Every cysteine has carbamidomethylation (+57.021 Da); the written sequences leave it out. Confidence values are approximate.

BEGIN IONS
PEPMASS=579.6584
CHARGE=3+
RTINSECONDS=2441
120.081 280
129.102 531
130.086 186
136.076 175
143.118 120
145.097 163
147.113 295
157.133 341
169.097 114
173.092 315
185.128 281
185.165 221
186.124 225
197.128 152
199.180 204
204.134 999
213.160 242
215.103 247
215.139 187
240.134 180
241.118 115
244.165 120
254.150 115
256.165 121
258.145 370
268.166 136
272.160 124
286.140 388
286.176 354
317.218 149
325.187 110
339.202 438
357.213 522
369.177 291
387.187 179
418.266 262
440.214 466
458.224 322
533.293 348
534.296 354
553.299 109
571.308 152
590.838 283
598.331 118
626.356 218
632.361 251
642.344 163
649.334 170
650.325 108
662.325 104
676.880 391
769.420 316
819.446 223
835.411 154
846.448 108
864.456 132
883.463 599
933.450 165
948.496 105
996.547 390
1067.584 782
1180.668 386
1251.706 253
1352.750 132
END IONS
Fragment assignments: 147.113 = y_1, 204.134 = y_2, 317.218 = y_3, 418.266 = y_4, 533.293 = y_5, 632.361 = y_6, 769.420 = y_7, 883.463 = y_8, 996.547 = y_9, 1067.584 = y_10, 534.296 = y_10^2+, 1180.668 = y_11, 590.838 = y_11^2+, 1251.706 = y_12, 626.356 = y_12^2+, 1352.750 = y_13, 676.880 = y_13^2+, 819.446 = y_16^2+, 215.103 = b_2, 553.299 = b_11^2+, 129.102 = y_1-H2O, 130.086 = y_1-NH3, 186.124 = y_2-H2O, 258.145 = y_5-H2O^2+, 145.097 = int(TA-CO), 157.133 = int(AL-CO), 173.092 = int(TA), 185.128 = int(AL), 197.128 = int(LT-H2O), 215.139 = int(LT), 254.150 = int(GLT-H2O), 256.165 = int(ALA), 268.166 = int(LTA-H2O), 272.160 = int(GLT), 286.140 = int(N(deam)GL), 286.176 = int(LTA), 357.213 = int(TALA), 387.187 = int(N(deam)GLT)
Top hit: VN(deam)GLTALAINHVDTIGK
Confidence: 99%
Chemical formula: C76H129N21O25
Theoretical neutral mass: 1735.9468 Da
Precursor mass error: +3.8 ppm
Explained intensity: 71%
Protein: Adenylosuccinate synthetase (purA, A3DK09)
Protein positions: 320-336
Taxon: Acetivibrio thermocellus

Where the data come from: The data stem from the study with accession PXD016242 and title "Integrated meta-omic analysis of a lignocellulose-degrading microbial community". Sample conditions: organism: SEM1b microbial consortium (Ruminiclostridium thermocellum, Coprothermobacter proteolyticus, Methanothermobacter thermautotrophicus and others); material: cells from culture; medium: spruce cellulose medium; time: 23 h. The enzyme used for digestion was trypsin. Setup: Q Exactive, HCD.